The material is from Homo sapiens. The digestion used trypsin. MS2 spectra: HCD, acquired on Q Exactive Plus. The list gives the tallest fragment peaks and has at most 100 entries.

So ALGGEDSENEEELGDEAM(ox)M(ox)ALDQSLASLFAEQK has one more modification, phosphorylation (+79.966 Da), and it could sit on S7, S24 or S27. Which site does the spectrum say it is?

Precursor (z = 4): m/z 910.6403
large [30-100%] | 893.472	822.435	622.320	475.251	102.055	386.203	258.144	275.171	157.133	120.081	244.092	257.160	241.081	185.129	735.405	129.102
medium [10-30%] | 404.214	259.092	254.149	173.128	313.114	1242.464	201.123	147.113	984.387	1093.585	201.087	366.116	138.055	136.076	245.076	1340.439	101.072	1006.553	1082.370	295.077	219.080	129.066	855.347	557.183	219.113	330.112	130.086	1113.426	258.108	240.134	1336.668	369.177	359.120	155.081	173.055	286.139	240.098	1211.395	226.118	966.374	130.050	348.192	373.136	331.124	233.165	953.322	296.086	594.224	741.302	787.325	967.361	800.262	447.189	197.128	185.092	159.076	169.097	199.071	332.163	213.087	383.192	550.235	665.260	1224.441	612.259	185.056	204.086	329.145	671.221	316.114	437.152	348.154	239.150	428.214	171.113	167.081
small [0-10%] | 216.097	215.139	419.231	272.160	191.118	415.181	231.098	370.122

What is seen for b10 at 1082.370, y10 at 1093.585 and b12 at 1340.439 fits S7 and does not fit S24. The observation of y7 at 822.435, y8 at 893.472 and y10 at 1093.585 is consistent with S7 and inconsistent with S27. The modification is assigned to S7: ALGGEDS(ph)ENEEELGDEAM(ox)M(ox)ALDQSLASLFAEQK.

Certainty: 0.99
Ions assigned: 101.072 imm(Q), 102.055 imm(E), 120.081 imm(F), 129.102 y1-H2O, 130.086 y1-NH3, 147.113 y1, 157.133 a2, 159.076 internal-AS, 171.113 internal-LG, 173.055 internal-GD, 173.128 internal-SL-CO, 185.129 b2, 191.118 internal-FA-CO, 201.087 internal-EA, 201.123 internal-SL, 216.097 internal-QS, 219.080 internal-AM(ox), 219.113 internal-FA, 231.098 internal-EE-CO, 240.098 internal-EQ-H2O, 241.081 internal-EE-H2O, 244.092 internal-EN, 245.076 internal-ED, 254.149 internal-SLA-H2O, 257.160 y2-H2O, 258.108 internal-EQ, 258.144 y2-NH3, 259.092 internal-EE, 272.160 internal-SLA, 275.171 y2, 286.139 internal-LGD, 295.077 internal-M(ox)M(ox), 313.114 internal-DQS-H2O, 316.114 internal-DEA, 329.145 internal-AEQ, 331.124 internal-DQS, 332.163 internal-M(ox)AL, 348.154 internal-FAE, 348.192 internal-SLF, 359.120 internal-GGED, 366.116 internal-AM(ox)M(ox), 373.136 internal-ENE, 386.203 y3-H2O, 404.214 y3, 415.181 internal-ELGD, 419.231 internal-ASLF, 428.214 b5, 437.152 internal-AM(ox)M(ox)A, 447.189 internal-M(ox)ALD, 475.251 y4, 612.259 b7-H3PO4, 622.320 y5, 735.405 y6, 741.302 b8-H3PO4, 822.435 y7, 855.347 b9-H3PO4, 893.472 y8, 953.322 b9, 984.387 b10-H3PO4, 1006.553 y9, 1082.370 b10, 1093.585 y10, 1113.426 b11-H3PO4, 1211.395 b11, 1242.464 b12-H3PO4, 1336.668 y12, 1340.439 b12